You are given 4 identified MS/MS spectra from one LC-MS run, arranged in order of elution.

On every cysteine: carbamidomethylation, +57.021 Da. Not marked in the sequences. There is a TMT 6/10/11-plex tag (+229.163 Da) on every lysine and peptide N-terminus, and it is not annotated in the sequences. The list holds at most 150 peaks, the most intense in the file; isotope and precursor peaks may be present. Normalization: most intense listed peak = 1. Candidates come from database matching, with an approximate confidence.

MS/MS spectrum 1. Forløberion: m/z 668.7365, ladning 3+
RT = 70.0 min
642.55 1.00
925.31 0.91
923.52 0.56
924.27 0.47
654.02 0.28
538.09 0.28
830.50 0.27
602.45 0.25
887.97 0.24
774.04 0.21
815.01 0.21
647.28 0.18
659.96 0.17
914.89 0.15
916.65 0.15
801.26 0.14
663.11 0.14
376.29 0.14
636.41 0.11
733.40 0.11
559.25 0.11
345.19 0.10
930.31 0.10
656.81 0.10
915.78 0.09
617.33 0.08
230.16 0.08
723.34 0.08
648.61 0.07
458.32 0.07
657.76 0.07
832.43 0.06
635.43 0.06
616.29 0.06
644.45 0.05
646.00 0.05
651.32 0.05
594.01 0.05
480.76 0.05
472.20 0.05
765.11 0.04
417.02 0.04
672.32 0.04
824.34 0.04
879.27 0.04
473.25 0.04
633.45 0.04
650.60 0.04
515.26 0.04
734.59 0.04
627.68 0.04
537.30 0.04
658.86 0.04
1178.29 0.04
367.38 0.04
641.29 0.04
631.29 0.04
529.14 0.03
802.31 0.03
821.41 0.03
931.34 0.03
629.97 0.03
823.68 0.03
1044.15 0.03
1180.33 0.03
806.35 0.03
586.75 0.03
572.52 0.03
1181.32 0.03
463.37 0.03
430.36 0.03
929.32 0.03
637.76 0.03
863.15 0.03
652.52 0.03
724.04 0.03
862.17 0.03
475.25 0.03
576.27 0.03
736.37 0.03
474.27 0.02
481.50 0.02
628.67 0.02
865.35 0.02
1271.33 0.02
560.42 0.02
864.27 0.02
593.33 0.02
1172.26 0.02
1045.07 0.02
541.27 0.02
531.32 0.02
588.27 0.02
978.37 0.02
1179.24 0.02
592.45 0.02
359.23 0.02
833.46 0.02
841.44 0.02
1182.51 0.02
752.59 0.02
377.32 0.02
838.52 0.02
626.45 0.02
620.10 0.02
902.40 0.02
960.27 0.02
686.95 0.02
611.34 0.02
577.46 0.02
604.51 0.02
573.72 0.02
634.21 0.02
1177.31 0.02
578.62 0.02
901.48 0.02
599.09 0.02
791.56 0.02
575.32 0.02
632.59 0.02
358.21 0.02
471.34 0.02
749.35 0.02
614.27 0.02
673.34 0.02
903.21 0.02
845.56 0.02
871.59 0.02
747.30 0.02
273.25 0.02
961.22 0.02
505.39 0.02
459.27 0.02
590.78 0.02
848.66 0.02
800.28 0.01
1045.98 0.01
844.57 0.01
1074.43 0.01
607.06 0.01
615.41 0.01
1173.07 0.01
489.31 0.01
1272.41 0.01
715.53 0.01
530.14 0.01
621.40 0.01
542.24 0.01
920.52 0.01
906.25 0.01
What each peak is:
376.29  y1 +K
733.40  y2 +K
832.43  y3 +V
538.09  y5(2+) +NQ
602.45  y6(2+) +E
774.04  y9(2+) +TLE
830.50  y10(2+) +L
345.19  b1 +D
458.32  b2 +L
559.25  b3 +T
672.32  b4 +L
801.26  b5 +E
930.31  b6 +E
636.41  b9(2+) +NQV
815.01  b10(2+) +K
377.32  y1 M+1
459.27  b2 M+1
560.42  b3 M+1
673.34  b4 M+1
734.59  y2 M+1
802.31  b5 M+1
833.46  y3 M+1
931.34  b6 M+1
Candidates, best first:
- DLTLEENQVKK (confident, 99%)
PTMs: only the fixed ones; Calculated mass: 2003.1871 Da; Intensity explained: 24%; Backbone bonds with an ion: 9 of 10; From protein: Structural maintenance of chromosomes protein 1A (SMC1A, Q14683); Organism: Homo sapiens

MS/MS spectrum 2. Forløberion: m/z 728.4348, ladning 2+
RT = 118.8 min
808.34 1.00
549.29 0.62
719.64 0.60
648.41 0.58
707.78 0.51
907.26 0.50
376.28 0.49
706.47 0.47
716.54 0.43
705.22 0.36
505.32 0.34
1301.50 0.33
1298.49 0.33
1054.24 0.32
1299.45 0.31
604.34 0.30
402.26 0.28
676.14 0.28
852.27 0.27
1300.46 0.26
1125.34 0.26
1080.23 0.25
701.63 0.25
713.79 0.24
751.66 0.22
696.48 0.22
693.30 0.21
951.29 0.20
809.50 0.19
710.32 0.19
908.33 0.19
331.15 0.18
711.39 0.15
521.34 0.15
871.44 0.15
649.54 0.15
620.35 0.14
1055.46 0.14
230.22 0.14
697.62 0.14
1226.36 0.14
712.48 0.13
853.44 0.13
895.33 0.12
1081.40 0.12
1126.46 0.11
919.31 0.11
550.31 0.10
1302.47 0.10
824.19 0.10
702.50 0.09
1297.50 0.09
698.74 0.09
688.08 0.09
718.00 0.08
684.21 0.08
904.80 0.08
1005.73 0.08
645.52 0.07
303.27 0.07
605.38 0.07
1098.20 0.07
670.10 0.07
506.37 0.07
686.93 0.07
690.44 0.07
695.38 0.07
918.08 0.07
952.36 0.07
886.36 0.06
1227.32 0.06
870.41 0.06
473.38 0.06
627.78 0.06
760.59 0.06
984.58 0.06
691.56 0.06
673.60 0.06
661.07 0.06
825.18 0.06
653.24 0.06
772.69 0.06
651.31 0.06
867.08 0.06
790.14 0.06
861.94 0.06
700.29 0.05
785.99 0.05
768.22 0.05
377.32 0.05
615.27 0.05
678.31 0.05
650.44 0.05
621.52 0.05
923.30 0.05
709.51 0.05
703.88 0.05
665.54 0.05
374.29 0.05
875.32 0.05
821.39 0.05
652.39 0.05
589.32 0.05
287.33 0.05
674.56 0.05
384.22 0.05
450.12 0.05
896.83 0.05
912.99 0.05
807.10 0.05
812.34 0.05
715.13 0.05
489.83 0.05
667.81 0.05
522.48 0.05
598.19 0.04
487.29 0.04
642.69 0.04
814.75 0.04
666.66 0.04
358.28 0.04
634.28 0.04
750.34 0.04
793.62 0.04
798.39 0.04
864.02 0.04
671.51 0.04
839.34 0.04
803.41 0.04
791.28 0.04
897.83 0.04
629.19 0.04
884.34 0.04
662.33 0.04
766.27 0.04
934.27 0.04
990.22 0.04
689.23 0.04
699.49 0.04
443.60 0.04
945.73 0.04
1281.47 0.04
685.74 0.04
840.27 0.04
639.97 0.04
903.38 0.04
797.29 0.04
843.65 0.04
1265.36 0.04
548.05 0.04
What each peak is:
376.28  y1 +K
505.32  y2 +E
604.34  y3 +V
808.34  y5 +GF
907.26  y6 +V
1054.24  y7 +F
1125.34  y8 +A
331.15  b1 +T
402.26  b2 +A
549.29  b3 +F
648.41  b4 +V
705.22  b5 +G
852.27  b6 +F
951.29  b7 +V
384.22  b2-18
521.34  a3
719.64  precursor-18(2+)
377.32  y1 M+1
506.37  y2 M+1
550.31  b3 M+1
605.38  y3 M+1
649.54  b4 M+1
809.50  y5 M+1
853.44  b6 M+1
908.33  y6 M+1
952.36  b7 M+1
1126.46  y8 M+1
Candidates, best first:
- TAFVGFVEK (confident, 99%)
PTMs: only the fixed ones; Calculated mass: 1454.8539 Da; Intensity explained: 41%; Backbone bonds with an ion: 8 of 8; From protein: Transcription factor COE1 (EBF1, Q9UH73); Organism: Homo sapiens

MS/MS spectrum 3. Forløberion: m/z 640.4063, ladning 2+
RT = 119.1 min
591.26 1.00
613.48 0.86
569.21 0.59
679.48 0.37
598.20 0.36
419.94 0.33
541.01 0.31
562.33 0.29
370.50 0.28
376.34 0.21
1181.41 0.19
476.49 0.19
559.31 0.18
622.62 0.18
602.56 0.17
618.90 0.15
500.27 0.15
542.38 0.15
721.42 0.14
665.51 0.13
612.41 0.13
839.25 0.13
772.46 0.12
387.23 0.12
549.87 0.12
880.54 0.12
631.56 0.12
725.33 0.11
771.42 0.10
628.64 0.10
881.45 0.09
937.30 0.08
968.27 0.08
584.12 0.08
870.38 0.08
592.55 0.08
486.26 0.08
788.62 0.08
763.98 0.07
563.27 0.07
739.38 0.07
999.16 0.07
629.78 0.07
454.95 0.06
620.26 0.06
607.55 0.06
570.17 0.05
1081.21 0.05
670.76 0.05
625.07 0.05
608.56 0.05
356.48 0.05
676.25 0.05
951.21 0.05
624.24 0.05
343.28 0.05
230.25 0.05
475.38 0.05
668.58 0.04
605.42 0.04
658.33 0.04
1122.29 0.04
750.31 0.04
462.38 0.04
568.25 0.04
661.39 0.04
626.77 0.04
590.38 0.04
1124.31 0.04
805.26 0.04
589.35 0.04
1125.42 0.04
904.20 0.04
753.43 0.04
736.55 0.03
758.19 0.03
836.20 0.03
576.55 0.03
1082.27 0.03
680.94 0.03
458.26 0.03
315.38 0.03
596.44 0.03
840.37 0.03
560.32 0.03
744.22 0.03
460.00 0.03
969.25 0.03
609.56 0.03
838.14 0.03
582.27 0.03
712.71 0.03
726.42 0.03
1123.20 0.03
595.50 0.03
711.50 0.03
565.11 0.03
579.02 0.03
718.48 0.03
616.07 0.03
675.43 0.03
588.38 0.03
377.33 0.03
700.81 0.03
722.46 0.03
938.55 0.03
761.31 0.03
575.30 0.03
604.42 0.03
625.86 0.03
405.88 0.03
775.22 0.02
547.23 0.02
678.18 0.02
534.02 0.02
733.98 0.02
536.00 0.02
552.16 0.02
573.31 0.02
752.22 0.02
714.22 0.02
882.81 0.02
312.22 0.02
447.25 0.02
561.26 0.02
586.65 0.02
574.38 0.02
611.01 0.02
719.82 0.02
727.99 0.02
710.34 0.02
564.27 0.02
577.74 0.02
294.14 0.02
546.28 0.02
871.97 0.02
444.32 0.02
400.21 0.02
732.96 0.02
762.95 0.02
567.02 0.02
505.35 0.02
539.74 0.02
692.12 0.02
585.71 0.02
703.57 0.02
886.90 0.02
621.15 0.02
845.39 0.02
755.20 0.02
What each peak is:
376.34  y1 +K
475.38  y2 +V
622.62  y3 +F
721.42  y4 +V
343.28  b1 +I
559.31  b3 +TD
658.33  b4 +V
631.56  precursor-18(2+)
377.33  y1 M+1
560.32  b3 M+1
722.46  y4 M+1
Candidates, best first:
- ITDVFVK (probable, 90%)
PTMs: only the fixed ones; Calculated mass: 1278.7953 Da; Intensity explained: 9%; Backbone bonds with an ion: 5 of 6; From protein: Protein NDNF (NDNF, Q8TB73); Organism: Homo sapiens

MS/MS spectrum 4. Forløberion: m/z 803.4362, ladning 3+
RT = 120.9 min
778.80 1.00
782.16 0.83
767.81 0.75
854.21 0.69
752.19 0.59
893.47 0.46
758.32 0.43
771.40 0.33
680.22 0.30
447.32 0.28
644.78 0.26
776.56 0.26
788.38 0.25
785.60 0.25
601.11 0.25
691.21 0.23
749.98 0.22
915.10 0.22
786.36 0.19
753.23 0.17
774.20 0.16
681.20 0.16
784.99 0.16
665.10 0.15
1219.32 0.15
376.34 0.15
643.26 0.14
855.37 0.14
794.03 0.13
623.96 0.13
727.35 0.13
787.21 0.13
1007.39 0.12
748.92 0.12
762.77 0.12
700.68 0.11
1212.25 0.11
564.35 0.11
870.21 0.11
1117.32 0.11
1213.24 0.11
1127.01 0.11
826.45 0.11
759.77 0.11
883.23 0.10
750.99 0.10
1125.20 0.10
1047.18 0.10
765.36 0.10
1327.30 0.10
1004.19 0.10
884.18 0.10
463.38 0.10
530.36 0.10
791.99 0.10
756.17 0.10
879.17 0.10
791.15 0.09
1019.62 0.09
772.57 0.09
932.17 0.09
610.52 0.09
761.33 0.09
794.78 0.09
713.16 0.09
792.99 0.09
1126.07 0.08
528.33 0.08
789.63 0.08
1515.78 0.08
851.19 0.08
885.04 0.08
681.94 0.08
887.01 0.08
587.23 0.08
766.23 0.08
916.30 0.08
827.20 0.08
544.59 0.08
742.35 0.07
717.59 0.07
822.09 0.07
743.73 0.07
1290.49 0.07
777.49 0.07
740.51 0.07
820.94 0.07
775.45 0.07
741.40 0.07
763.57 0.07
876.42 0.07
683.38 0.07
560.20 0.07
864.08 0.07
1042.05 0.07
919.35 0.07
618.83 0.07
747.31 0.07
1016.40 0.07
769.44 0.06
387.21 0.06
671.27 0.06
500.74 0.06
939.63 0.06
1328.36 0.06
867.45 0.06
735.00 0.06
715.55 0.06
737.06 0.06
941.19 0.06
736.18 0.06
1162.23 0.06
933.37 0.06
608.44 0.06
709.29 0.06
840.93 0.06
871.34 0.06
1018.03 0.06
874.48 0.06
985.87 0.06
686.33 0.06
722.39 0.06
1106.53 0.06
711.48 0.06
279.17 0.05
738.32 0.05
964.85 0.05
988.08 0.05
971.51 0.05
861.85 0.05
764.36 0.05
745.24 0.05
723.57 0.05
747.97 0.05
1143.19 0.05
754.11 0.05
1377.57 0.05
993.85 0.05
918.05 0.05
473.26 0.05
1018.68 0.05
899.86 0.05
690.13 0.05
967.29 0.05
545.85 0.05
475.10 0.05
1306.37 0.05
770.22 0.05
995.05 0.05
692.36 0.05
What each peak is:
530.36  y4
643.26  y5 +L
1515.78  y12
758.32  y12(2+)
941.19  y15(2+) +HLD
528.33  b3 +GQI
893.47  b6 +HLD
447.32  b6(2+)
623.96  b9(2+) +PQQ
762.77  b11(2+) +DY
1004.19  b15(2+)
761.33  b5-17
387.21  a2
Candidates, best first:
- GQIHLDPQQDYQLLQVQR (confident, 99%)
PTMs: only the fixed ones; Calculated mass: 2407.2811 Da; Intensity explained: 12%; Backbone bonds with an ion: 7 of 17; From protein: Dopamine beta-hydroxylase (DBH, P09172); Organism: Homo sapiens

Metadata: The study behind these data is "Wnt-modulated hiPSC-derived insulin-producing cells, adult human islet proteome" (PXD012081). The analysed material came from Homo sapiens. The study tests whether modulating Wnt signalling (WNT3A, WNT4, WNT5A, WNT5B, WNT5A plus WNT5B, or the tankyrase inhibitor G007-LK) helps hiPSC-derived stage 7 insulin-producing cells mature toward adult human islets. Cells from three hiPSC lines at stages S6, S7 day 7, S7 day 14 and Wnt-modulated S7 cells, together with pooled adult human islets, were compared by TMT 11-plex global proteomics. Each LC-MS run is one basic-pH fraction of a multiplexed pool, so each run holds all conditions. Recorded for this sample: run type: fraction series; material: hiPSC-derived pancreatic endocrine cells and adult pancreatic islets (mixed in TMT pool); extract: basic pH reversed-phase peptide fraction. The digesting enzyme was trypsin. Instrument = Orbitrap Fusion; fragmentation = CID. MS2 resolution: low (0.5 m/z tolerance).